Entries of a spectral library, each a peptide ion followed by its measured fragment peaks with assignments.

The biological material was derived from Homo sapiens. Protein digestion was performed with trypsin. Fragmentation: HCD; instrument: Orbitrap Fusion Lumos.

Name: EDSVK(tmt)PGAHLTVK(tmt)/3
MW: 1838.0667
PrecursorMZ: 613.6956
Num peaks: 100
110.071 42 imm(H)
155.081 4 internal PG
159.113 2
175.118 3
178.326 9
181.108 3 internal AH-28
194.092 3
199.071 3
209.103 4 internal AH
223.155 9 internal HL-28
226.119 6 internal PGA
227.066 5 b2-18
230.170 66 tag ion
243.145 3
245.077 5 b2
251.150 13 internal HL
296.089 3
313.244 7
314.098 8 b3-18
330.270 6
332.109 6 b3
335.183 15
346.725 4
360.721 2
363.178 10 internal PGAH
367.162 6
376.276 47 y1
385.172 4
386.261 15
395.157 2
404.767 4 y5-18^2
413.168 3 b4-18
413.772 10 y5^2
416.262 4
439.774 5
440.741 3
448.268 3
453.771 3
457.334 4 y2-18
475.345 33 y2
476.263 5 internal PGAHL
485.327 3
507.278 6 b8^2
512.339 3 internal K(tmt)PG
516.369 2
517.321 5 y8-18^2
526.330 15 y8^2
532.352 6
532.674 4
544.366 17 internal SVK(tmt)
552.804 10
555.382 3
558.380 5 y3-18
561.810 19
566.802 8 b9-18^2
575.390 2
575.807 19 b9^2
576.392 100 y3
583.374 6 internal K(tmt)PGA
586.377 2
600.401 2
604.871 4
605.370 8
607.694 10 p-18^3
618.351 6
632.349 7 b10^2
659.392 7 internal DSVK(tmt)
671.464 5 y4-18
673.866 5 b11-18^2
687.386 3
689.476 59 y4
692.440 3
704.956 6 y9^2
741.477 3
760.440 10 a5
769.475 6
770.426 13 b5-18
788.435 40 b5
810.506 3
814.453 2
826.535 12 y5
832.465 2
841.476 3
841.977 3
884.506 2
897.550 3
901.531 2
924.496 4 b7-18
942.508 7 b7
954.592 4 y7
967.540 3
985.550 14 a8
995.534 9 b8-18
1013.545 25 b8
1033.626 2 y8-18
1051.640 18 y8
1068.596 3
1069.593 8
1070.594 9
1150.605 2 b9
Confidence: secure

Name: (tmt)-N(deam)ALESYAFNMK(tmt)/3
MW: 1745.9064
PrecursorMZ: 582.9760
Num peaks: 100
119.049 4
120.081 65 imm(F)
120.090 1
136.076 100 imm(Y)
136.085 2
153.066 1
170.093 2
173.150 1
175.155 1
178.331 4
181.061 3
191.118 9 internal AF-28
199.071 4
207.113 1 internal YA-28
217.097 4
218.097 2
219.113 2 internal AF
223.108 7 internal SY-28
230.170 28 tag ion
234.123 1 internal FN-28
235.108 1 internal YA
245.093 2
248.181 4
251.103 3 internal SY
259.153 2
262.119 9 internal FN
270.155 2
273.151 1
273.213 2
294.157 3
311.183 1 y3^2
313.245 1
322.140 2 internal SYA
329.686 2
333.157 2 internal AFN
345.198 32 b1
350.198 1
352.203 2
359.202 1
359.250 1 y1-17
364.196 12
372.710 1
373.203 4
375.274 2
376.277 68 y1
376.333 2
386.263 2
416.236 17 b2
430.289 1
431.730 2
432.230 2
445.728 4
454.736 1
489.303 1 y2-18
501.324 4 a3
507.317 51 y2
509.318 3
517.301 3
529.319 24 b3
544.295 5
562.357 2
587.310 2
603.347 1 y3-18
604.334 20 y3-17
615.368 2
621.360 56 y3
630.364 4 a4
632.328 8
643.362 5
658.362 40 b4
662.366 1
699.381 1
701.409 1
715.390 1
717.398 8 a5
727.383 56 b5-18
744.385 2
745.394 70 b5
751.402 16 y4-17
768.428 26 y4
779.399 2
780.386 2
809.430 2
822.438 7 y5-17
829.542 1
839.465 11 y5
862.448 3
880.462 14 a6
890.446 9 b6-18
908.457 35 b6
938.471 3
951.499 6 a7
961.464 1
962.490 2
979.493 33 b7
1009.517 3
1098.563 1 a8
1106.563 2
1126.567 2 b8
1127.564 2 b8+i
Confidence: secure

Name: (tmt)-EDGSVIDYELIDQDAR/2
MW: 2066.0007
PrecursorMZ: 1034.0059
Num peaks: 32
110.071 4
114.887 9
114.895 6
136.076 9 imm(Y)
175.118 21 y1
178.325 33
230.169 31 tag ion
246.155 100 y2
302.238 6
331.218 10 a1
359.213 22 b1
368.983 6
402.251 6
472.218 7 y4-17
474.242 43 b2
489.242 48 y4
590.298 14 a4
604.268 9 y5
605.603 7
618.291 24 b4
689.364 15 a5
717.359 32 b5
830.441 34 b6
945.472 62 b7
1025.003 22 p-18^2
1108.535 12 b8
1122.543 54 y9
1209.587 9 a9
1237.572 34 b9
1350.655 24 b10
1578.755 9 b12
1593.777 18 y14
Confidence: secure

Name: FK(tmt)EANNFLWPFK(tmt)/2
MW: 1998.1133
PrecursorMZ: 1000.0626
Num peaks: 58
110.071 2
111.116 2
111.123 2
120.080 7 imm(F)
120.089 1
155.127 2
159.091 6 imm(W)
173.150 2
175.157 3
178.313 3
178.332 29
186.152 2
188.158 2
195.087 2
230.170 31 tag ion
290.161 2
313.247 3
376.276 30 y1
386.261 9
463.270 4
467.253 2 b6^2
505.335 10 b2
515.302 5
518.279 2
523.343 5 y2
540.789 4 b7^2
606.386 4 a3
619.393 4
620.397 100 y3
634.373 10 b3
677.423 3
705.416 5 b4
789.457 4 y4-17
806.476 29 y4
819.453 10 b5
830.947 2
905.519 3
919.562 8 y5
921.486 2
926.531 4 y11^2
933.497 20 b6
934.488 3
950.535 2
991.550 11 p-17^2
1035.537 3
1052.568 16 a7
1063.536 3 b7-17
1066.631 4 y6
1080.565 26 b7
1165.659 13 a8
1176.626 3 b8-17
1180.681 4 y7
1193.648 37 b8
1334.729 3
1335.741 4
1351.729 15 a9
1362.696 3 b9-17
1379.724 24 b9
Confidence: secure

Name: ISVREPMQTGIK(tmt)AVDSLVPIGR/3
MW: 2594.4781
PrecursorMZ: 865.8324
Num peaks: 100
120.081 18
135.573 4
159.113 4
175.119 26 y1
178.312 4
178.327 47
183.149 11
201.123 12 b2
211.144 4
215.114 4 y2-17
230.078 4
230.170 29 tag ion
232.139 5 y2
269.124 5
285.193 4
301.207 3
328.202 4 y3-17
329.148 5
424.264 4 y4-18
425.250 12 y4-17
442.278 35 y4
456.294 14 b4
480.096 4
488.221 4
501.291 4
541.347 5 y5
557.342 11 a5
585.339 15 b5
630.332 16
673.374 4
692.438 5 y11^2
692.928 10
701.366 43
741.462 61 y7
766.451 6
771.951 5
777.484 7 y13^2
777.978 10
785.454 13 b12^2
785.956 17 b12^2+i
793.360 6
799.800 6
807.480 5
820.437 7
820.978 5 b13^2
821.472 17
828.502 9
828.808 8
848.433 41
851.827 12
852.499 4
856.165 4
856.494 17 y8
857.008 5
860.165 11 p-17^3
860.497 28 p-17^3+i
871.007 7
871.511 9
886.503 5
890.400 36
892.531 10
905.439 9
914.516 5
928.016 24 b15^2
928.520 52 b15^2+i
947.492 14
948.512 6
955.554 8 y9
958.026 7
959.049 5
963.032 11 b16-17^2
972.035 17
977.433 9
998.068 6
1006.585 23
1007.084 40
1014.568 12
1015.083 16
1019.580 5 b17-17^2
1026.582 11 y10
1028.587 20
1033.527 6
1062.586 6
1064.467 10
1071.103 10
1077.621 5 b18^2
1078.109 25
1140.649 5
1176.572 13
1184.170 5
1184.655 13
1193.513 7
1198.177 5 y20^2
1211.174 11 b21^2
1211.670 26 b21^2+i
1213.639 5
1219.683 29
1220.185 100
1308.537 13
1383.857 4 y11
Confidence: secure